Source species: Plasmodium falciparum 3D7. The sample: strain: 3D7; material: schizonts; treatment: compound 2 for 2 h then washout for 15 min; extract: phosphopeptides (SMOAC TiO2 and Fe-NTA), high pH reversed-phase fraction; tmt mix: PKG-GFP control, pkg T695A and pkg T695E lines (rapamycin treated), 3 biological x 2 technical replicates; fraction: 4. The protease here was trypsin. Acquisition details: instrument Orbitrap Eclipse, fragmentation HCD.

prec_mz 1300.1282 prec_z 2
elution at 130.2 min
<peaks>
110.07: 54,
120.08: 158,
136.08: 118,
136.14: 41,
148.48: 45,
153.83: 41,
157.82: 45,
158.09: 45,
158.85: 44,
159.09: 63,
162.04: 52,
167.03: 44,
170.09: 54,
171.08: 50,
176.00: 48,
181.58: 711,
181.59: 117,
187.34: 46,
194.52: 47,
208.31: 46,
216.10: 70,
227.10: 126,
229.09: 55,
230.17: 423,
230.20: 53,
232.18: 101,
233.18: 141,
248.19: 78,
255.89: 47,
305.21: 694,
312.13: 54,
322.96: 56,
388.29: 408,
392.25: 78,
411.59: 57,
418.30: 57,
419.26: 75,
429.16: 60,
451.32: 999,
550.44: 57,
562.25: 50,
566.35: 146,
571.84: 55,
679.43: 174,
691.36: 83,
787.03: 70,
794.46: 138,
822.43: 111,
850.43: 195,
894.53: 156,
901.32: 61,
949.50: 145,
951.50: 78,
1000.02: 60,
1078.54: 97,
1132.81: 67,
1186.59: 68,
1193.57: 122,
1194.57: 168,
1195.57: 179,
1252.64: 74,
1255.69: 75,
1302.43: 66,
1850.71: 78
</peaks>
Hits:
  (ac)-MEDK(tmtpro)VEDAGS(ph)AFVDLDK(tmtpro) 99%
Mods: acetylation on the N-terminus, a TMTpro tag on K4, phosphorylation on S10 and a TMTpro tag on K17
Chemical formula: C97[13C]14H178N21[15N]4O41PS
Precursor error: -0.1 ppm
Source protein: Eukaryotic translation initiation factor 2 subunit beta (PF3D7_1010600, Q8IJT9)
Location: 1-17
Protein's organism: Plasmodium falciparum
Precursor neutral mass: 2598.242 Da
Order taken from the database: M1-K4, A8-V13
Peak assignments:
- y1, 451.32
- y2, 566.35
- y3, 679.43
- y4, 794.46
- b4, 850.43
- b5, 949.50
- b6, 1078.54
- b7, 1193.57
- a4, 822.43
- imm F, 120.08
- tag ion, 305.21
- b7 iso1, 1194.57
- b7 iso2, 1195.57